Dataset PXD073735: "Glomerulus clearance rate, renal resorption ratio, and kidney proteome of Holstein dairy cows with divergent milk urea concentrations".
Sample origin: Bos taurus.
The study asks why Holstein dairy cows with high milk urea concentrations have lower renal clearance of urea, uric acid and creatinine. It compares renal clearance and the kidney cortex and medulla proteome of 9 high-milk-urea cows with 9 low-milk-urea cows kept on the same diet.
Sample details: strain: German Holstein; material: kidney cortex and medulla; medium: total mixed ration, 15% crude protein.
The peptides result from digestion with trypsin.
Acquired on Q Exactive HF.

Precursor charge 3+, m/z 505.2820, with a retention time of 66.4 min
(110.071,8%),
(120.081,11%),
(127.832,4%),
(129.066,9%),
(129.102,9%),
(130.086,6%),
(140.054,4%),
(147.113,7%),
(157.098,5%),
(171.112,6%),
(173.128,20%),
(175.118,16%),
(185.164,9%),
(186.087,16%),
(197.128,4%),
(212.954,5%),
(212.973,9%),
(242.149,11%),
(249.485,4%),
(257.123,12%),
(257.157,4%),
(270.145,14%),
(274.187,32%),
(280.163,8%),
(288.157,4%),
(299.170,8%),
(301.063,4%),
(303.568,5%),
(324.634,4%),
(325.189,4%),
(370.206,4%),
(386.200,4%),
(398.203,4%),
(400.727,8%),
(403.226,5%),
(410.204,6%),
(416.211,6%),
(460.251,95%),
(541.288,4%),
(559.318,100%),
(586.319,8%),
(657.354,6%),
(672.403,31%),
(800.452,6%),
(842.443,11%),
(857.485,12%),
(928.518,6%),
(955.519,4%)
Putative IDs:
* SSLQGLAGQIVGEVR - 0.99
Modifications: none | Elemental formula: C64H112N20O22 | Calculated monoisotopic mass: 1512.8260 Da | Precursor mass error: -1.2 ppm | Matched intensity: 78% | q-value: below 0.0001 | Protein match: Regulator of microtubule dynamics protein 3 (RMDN3, Q1JQC5) | Residues: 112-126 | Order taken from the database: S1-L3, G5-L6, G8-Q9
Peak identities:
y1: 175.118
y2: 274.187
y3: 403.226
y4: 460.251
y5: 559.318
y5^2+: 280.163
y6: 672.403
y8: 857.485
y9: 928.518
b3: 288.157
b4: 416.211
b6: 586.319
b7: 657.354
b9: 842.443
b10: 955.519
y2-17: 257.157
y3-17: 386.200
b3-18: 270.145
b4-18: 398.203
internal AG: 129.066
internal VG-28: 129.102
internal VG: 157.098
internal GL: 171.112
internal QG: 186.087
internal LQ: 242.149
internal AGQ: 257.123
internal LQG: 299.170
internal QGLA: 370.206